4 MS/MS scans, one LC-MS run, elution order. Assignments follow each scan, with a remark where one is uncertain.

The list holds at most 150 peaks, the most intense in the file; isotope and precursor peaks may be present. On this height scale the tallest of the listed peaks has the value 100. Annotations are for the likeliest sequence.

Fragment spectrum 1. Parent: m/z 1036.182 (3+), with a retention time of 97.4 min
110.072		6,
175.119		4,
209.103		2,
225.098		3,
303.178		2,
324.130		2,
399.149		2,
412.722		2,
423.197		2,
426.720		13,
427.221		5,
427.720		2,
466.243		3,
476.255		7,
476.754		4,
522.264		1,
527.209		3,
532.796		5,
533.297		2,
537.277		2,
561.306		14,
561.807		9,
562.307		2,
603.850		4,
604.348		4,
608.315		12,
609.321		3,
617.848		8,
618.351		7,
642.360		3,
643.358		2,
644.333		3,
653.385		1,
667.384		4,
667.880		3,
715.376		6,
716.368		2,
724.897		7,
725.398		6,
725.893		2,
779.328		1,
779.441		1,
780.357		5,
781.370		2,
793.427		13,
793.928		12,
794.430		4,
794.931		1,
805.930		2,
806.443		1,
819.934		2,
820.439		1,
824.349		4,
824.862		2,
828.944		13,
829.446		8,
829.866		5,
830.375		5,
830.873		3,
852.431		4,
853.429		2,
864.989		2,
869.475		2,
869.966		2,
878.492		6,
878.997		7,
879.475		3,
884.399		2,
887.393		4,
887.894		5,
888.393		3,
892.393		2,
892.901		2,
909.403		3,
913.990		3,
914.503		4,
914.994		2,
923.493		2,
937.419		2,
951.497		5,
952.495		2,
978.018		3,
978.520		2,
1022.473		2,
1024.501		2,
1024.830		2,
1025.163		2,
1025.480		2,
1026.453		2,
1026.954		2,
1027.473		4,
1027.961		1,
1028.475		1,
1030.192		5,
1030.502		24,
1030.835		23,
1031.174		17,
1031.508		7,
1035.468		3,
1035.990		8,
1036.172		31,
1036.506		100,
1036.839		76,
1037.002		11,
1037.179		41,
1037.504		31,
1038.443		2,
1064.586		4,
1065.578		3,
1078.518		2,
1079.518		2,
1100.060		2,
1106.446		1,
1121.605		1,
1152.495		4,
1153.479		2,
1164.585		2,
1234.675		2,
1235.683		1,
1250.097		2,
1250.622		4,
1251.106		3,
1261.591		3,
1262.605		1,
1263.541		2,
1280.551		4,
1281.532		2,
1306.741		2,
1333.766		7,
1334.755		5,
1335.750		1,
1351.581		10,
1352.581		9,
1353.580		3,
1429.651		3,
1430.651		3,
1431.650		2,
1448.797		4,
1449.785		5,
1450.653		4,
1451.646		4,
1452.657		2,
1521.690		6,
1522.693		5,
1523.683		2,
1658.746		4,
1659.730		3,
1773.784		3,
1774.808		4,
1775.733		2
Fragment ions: 175.119: y1; 303.178: y2; 466.243: y3; 537.277: y4; 608.315: y5; 780.357: y7; 909.403: y8; 1038.443: y9; 1152.495: y10; 1280.551: y11; 1351.581: y12; 1450.653: y13; 1521.690: y14; 1658.746: y15; 829.866: y15 2+; 1773.784: y16; 887.393: y16 2+; 1078.518: y20 2+; 644.333: b6; 715.376: b7; 852.431: b8; 426.720: b8 2+; 951.497: b9; 476.255: b9 2+; 1064.586: b10; 532.796: b10 2+; 1121.605: b11; 561.306: b11 2+; 1234.675: b12; 617.848: b12 2+; 1333.766: b13; 667.384: b13 2+; 1448.797: b14; 724.897: b14 2+; 793.427: b15 2+; 828.944: b16 2+; 878.492: b17 2+; 913.990: b18 2+; 978.018: b19 2+; 1250.097: b24 2+; 892.393: y8-NH3; 1263.541: y11-NH3; 819.934: b16-H2O 2+; 869.475: b17-H2O 2+; 869.966: b17-NH3 2+; 1030.192: precursor-H2O 3+; 1030.502: precursor-NH3 3+; 209.103: int. AH; 324.130: int. N[Deamidated]HA; 423.197: int. VN[Deamidated]HA; 110.072: imm H; 427.221: b8 2+ iso1; 427.720: b8 2+ iso2; 476.754: b9 2+ iso1; 533.297: b10 2+ iso1; 561.807: b11 2+ iso1; 562.307: b11 2+ iso2; 609.321: y5 iso1; 618.351: b12 2+ iso1; 667.880: b13 2+ iso1; 725.398: b14 2+ iso1; 725.893: b14 2+ iso2; 793.928: b15 2+ iso1; 794.430: b15 2+ iso2; 794.931: b15 2+ iso3; 820.439: b16-H2O 2+ iso1; 829.446: b16 2+ iso1; 830.375: y15 2+ iso1; 830.873: y15 2+ iso2; 853.429: b8 iso1; 878.997: b17 2+ iso1; 887.894: y16 2+ iso1; 888.393: y16 2+ iso2; 952.495: b9 iso1; 978.520: b19 2+ iso1; 1030.835: precursor-NH3 3+ iso1; 1031.174: precursor-NH3 3+ iso2; 1031.508: precursor-NH3 3+ iso3; 1235.683: b12 iso1; 1352.581: y12 iso1; 1353.580: y12 iso2; 1451.646: y13 iso1; 1452.657: y13 iso2; 1522.693: y14 iso1; 1523.683: y14 iso2
Best candidate: RLSGTEAHVLGLVN[Deamidated]HAVAQNEEGDAAYQR 99%
Monoisotopic mass: 3105.5228 Da | Organism: Homo sapiens | Precursor neutral mass: 3105.524 Da

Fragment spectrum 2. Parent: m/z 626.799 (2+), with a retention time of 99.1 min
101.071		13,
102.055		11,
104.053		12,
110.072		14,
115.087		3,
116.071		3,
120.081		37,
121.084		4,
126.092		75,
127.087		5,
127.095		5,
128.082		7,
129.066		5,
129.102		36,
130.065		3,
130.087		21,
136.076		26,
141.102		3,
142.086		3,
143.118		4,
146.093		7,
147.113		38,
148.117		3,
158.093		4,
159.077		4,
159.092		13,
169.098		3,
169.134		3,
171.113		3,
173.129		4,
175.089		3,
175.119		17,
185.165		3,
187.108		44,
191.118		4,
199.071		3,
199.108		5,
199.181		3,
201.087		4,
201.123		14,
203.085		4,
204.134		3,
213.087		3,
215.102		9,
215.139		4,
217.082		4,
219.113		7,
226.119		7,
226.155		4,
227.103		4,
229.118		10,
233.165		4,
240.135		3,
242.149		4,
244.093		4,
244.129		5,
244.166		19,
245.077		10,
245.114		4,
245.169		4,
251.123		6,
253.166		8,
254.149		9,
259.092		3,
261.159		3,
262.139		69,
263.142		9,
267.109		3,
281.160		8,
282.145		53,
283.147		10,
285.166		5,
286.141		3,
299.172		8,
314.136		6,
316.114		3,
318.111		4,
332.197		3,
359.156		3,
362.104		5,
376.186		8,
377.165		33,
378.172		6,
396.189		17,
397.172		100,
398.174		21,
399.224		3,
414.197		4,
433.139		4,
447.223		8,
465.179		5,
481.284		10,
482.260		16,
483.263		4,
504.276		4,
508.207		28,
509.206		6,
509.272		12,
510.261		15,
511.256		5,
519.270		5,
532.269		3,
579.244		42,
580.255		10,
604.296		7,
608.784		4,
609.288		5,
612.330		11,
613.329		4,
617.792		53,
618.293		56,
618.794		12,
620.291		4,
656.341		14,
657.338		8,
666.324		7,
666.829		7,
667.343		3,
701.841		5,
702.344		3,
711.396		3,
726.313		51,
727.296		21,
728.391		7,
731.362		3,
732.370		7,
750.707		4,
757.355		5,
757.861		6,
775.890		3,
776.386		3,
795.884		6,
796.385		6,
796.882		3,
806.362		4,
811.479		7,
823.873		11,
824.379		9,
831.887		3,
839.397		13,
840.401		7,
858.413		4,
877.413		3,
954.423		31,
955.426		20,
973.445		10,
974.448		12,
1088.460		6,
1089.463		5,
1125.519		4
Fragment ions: 147.113: y1; 262.139: y2; 377.165: y3; 508.207: y4; 579.244: y5; 726.313: y6; 839.397: y7; 954.423: y8; 299.172: b2; 414.197: b3; 129.102: y1-H2O; 130.087: y1-NH3; 244.129: y2-H2O; 245.114: y2-NH3; 359.156: y3-H2O; 281.160: b2-H2O; 282.145: b2-NH3; 396.189: b3-H2O; 397.172: b3-NH3; 509.272: b4-H2O; 510.261: b4-NH3; 656.341: b5-H2O; 858.413: b7-H2O; 973.445: b8-H2O; 617.792: precursor-H2O 2+; 175.089: int. AM-CO; 191.118: int. FA-CO; 201.123: int. DI-CO; 203.085: int. AM; 219.113: int. FA; 229.118: int. DI; 233.165: int. IF-CO; 261.159: int. IF; 318.111: int. AMD; 332.197: int. IFA; 362.104: int. MDD; 376.186: int. DIF; 433.139: int. AMDD; 447.223: int. DIFA; 465.179: int. FAMD; 101.071: imm Q; 104.053: imm M; 120.081: imm F; 121.084: imm F iso1; 148.117: y1 iso1; 263.142: y2 iso1; 283.147: b2-NH3 iso1; 378.172: y3 iso1; 398.174: b3-NH3 iso1; 509.206: y4 iso1; 618.293: precursor-H2O 2+ iso1; 618.794: precursor-H2O 2+ iso2; 840.401: y7 iso1; 955.426: y8 iso1; 974.448: b8-H2O iso1
Best candidate: [Acetyl]-QKDIFAMDDK 90%; alternatively QK[Acetyl]DIFAMDDK 5%
The fragments leave the site open.
Monoisotopic mass: 1251.5805 Da | Organism: Homo sapiens | Precursor neutral mass: 1251.583 Da

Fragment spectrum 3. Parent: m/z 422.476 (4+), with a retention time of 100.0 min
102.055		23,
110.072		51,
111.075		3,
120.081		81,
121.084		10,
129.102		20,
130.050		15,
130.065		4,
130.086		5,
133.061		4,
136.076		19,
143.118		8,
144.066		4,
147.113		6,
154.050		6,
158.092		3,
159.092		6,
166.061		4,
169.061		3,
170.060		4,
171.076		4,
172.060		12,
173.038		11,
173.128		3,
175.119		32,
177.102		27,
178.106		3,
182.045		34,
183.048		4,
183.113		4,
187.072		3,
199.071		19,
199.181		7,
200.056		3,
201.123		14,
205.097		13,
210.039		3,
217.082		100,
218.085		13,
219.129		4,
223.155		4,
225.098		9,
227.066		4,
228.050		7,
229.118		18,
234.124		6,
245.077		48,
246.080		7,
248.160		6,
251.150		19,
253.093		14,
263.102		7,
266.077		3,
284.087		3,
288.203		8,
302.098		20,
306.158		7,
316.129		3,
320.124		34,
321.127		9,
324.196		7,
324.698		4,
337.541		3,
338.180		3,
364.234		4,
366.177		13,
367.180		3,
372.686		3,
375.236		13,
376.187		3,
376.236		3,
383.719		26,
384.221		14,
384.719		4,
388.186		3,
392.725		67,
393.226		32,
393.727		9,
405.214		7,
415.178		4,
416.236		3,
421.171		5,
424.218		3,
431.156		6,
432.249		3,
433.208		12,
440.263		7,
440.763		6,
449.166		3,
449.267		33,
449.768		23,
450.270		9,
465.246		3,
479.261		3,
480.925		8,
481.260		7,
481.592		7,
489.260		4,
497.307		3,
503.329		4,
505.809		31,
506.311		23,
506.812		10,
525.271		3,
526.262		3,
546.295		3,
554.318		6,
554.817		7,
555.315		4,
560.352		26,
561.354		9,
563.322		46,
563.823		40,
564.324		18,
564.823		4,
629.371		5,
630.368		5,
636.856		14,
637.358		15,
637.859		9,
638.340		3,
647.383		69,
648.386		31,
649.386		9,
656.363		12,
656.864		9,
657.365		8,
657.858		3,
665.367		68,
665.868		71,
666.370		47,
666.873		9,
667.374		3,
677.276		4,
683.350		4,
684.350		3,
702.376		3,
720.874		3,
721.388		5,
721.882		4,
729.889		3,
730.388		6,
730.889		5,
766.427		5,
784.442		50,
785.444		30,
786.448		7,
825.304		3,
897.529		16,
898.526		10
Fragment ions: 175.119: y1; 288.203: y2; 375.236: y3; 503.329: y4; 560.352: y5; 647.383: y6; 324.196: y6 2+; 784.442: y7; 392.725: y7 2+; 897.529: y8; 449.267: y8 2+; 505.809: y9 2+; 337.541: y9 3+; 563.322: y10 2+; 636.856: y11 2+; 665.367: y12 2+; 729.889: y13 2+; 525.271: y14 3+; 229.118: b2; 415.178: b4; 677.276: b6; 158.092: y1-NH3; 629.371: y6-H2O; 766.427: y7-H2O; 383.719: y7-H2O 2+; 440.263: y8-H2O 2+; 554.318: y10-H2O 2+; 656.363: y12-H2O 2+; 201.123: a2; 169.061: int. EG-H2O; 177.102: int. GF-CO; 187.072: int. EG; 205.097: int. GF; 217.082: int. N[Deamidated]E-CO; 223.155: int. LH-CO; 225.098: int. HS; 227.066: int. N[Deamidated]E-H2O; 245.077: int. N[Deamidated]E; 251.150: int. LH; 263.102: int. FD; 284.087: int. N[Deamidated]EG-H2O; 302.098: int. N[Deamidated]EG; 320.124: int. GFD; 338.180: int. LHS; 364.234: int. LLH; 376.187: int. FDL; 433.208: int. GFDL; 449.166: int. N[Deamidated]EGF; 479.261: int. DLLH; 102.055: imm E; 110.072: imm H; 120.081: imm F; 111.075: imm H iso1; 121.084: imm F iso1; 178.106: int. GF-CO iso1; 218.085: int. N[Deamidated]E-CO iso1; 246.080: int. N[Deamidated]E iso1; 321.127: int. GFD iso1; 324.698: y6 2+ iso1; 376.236: y3 iso1; 384.221: y7-H2O 2+ iso1; 384.719: y7-H2O 2+ iso2; 393.226: y7 2+ iso1; 393.727: y7 2+ iso2; 440.763: y8-H2O 2+ iso1; 449.768: y8 2+ iso1; 450.270: y8 2+ iso2; 506.311: y9 2+ iso1; 506.812: y9 2+ iso2; 554.817: y10-H2O 2+ iso1; 555.315: y10-H2O 2+ iso2; 561.354: y5 iso1; 563.823: y10 2+ iso1; 564.324: y10 2+ iso2; 564.823: y10 2+ iso3; 637.358: y11 2+ iso1; 637.859: y11 2+ iso2; 648.386: y6 iso1; 649.386: y6 iso2; 656.864: y12-H2O 2+ iso1; 657.365: y12-H2O 2+ iso2; 665.868: y12 2+ iso1; 666.370: y12 2+ iso2; 666.873: y12 2+ iso3; 785.444: y7 iso1; 786.448: y7 iso2; 898.526: y8 iso1
Best candidate: IN[Deamidated]EGFDLLHSGKSIR 99%
Monoisotopic mass: 1685.8737 Da | Precursor neutral mass: 1685.875 Da

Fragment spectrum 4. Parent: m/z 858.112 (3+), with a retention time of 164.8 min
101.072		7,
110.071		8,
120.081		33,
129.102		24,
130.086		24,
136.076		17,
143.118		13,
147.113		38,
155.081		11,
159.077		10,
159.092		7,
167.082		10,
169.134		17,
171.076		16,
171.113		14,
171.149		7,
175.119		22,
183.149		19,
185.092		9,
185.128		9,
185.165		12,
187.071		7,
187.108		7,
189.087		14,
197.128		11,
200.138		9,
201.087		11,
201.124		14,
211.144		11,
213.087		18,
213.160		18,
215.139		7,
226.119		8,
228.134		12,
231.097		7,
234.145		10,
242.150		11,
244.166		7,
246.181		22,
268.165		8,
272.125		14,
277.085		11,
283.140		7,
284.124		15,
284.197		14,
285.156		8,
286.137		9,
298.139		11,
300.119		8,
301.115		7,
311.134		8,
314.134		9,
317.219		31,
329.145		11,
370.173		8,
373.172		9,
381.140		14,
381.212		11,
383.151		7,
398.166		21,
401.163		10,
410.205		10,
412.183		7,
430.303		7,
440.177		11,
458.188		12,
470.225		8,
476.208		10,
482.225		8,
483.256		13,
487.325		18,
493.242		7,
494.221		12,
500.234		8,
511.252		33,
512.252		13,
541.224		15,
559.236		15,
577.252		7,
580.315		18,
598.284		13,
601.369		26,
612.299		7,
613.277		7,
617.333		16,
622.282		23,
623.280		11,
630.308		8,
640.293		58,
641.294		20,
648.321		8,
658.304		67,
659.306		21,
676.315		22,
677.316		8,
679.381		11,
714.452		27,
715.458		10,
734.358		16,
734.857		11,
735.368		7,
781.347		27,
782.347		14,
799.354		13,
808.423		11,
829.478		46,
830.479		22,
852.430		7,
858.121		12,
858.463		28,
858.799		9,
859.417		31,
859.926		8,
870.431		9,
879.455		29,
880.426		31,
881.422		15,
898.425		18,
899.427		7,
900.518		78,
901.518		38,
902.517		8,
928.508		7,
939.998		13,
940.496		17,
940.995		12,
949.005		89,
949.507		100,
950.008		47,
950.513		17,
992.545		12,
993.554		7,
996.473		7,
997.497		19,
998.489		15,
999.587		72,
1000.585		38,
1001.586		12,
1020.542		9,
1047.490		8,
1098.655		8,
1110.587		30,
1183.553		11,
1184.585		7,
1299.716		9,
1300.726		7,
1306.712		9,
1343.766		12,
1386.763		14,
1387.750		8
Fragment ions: 147.113: y1; 246.181: y2; 317.219: y3; 430.303: y4; 487.325: y5; 244.166: y5 2+; 601.369: y6; 714.452: y7; 829.478: y8; 900.518: y9; 999.587: y10; 1098.655: y11; 1386.763: y15; 949.005: y20 2+; 159.077: b2; 577.252: b6; 676.315: b7; 129.102: y1-H2O; 130.086: y1-NH3; 939.998: y20-H2O 2+; 940.496: y20-NH3 2+; 329.145: b4-H2O; 458.188: b5-H2O; 559.236: b6-H2O; 658.304: b7-H2O; 648.321: a7; 852.430: precursor-NH3 3+; 242.150: int. GLA; 284.124: int. PN[Deamidated]A; 284.197: int. LAV; 285.156: int. LNG; 301.115: int. N[Deamidated]AN; 398.166: int. PN[Deamidated]AN; 511.252: int. PN[Deamidated]ANI; 598.284: int. PN[Deamidated]ANIS; 512.252: int. PN[Deamidated]ANI iso1; 659.306: b7-H2O iso1; 677.316: b7 iso1; 715.458: y7 iso1; 830.479: y8 iso1; 901.518: y9 iso1; 902.517: y9 iso2; 940.995: y20-NH3 2+ iso1; 949.507: y20 2+ iso1; 950.008: y20 2+ iso2; 950.513: y20 2+ iso3; 1000.585: y10 iso1; 1001.586: y10 iso2
Best candidate: GTSTETVPN[Deamidated]ANISGGSVVADLNGLAVK 50%; alternatively GTSTETVPNAN[Deamidated]ISGGSVVADLNGLAVK 50%
The fragments leave the site open.
Organism: Homo sapiens | Precursor neutral mass: 2571.314 Da

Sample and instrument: Species: Homo sapiens. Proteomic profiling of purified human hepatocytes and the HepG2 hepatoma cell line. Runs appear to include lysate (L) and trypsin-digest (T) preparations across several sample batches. Proteins were cut into peptides with trypsin. Method used for fragmentation: HCD.